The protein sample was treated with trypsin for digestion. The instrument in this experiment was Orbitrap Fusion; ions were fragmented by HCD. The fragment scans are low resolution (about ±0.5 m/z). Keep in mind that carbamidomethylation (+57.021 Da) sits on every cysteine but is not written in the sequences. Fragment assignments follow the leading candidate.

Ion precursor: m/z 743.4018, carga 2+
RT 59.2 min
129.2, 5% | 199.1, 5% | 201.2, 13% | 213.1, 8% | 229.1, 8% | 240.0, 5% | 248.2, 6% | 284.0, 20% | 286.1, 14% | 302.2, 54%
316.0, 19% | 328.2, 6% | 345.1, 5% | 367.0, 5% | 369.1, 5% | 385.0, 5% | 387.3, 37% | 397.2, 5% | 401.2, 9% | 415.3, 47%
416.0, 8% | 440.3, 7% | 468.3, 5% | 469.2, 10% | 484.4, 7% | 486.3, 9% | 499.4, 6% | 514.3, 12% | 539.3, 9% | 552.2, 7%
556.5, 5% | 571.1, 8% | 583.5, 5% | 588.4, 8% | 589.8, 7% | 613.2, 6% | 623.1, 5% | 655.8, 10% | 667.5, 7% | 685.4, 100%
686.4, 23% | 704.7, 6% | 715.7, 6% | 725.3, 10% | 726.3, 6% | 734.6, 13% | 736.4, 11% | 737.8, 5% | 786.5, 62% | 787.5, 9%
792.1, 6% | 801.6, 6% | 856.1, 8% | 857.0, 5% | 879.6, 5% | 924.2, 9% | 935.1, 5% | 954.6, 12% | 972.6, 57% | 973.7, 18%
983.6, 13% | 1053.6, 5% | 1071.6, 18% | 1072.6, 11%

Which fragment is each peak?
y2 248.2, y6 588.4, y7 685.4, y8 786.5, y9 972.6, y10 1071.6, b3 302.2, b4 415.3, b5 514.3, b7 801.6, y1-H2O 129.2, y7-H2O 667.5, y9-H2O 954.6, y10-H2O 1053.6, b3-H2O 284.0, b4-H2O 397.2, a4 387.3, a5 486.3, p-H2O++ 734.6, y7 isotope 686.4, y8 isotope 787.5, y9 isotope 973.7, y10 isotope 1072.6

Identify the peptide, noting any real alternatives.
VSDIVWTPPATATK 99%

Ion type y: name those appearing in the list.
y2, y6, y7, y8, y9 and y10.

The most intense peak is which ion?
The ion y7 accounts for m/z 685.4: the last 7 residues (PPATATK), charge 1+.

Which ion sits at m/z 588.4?
The m/z 588.4 peak is y6, meaning the last 6 residues (PATATK), charge 1+.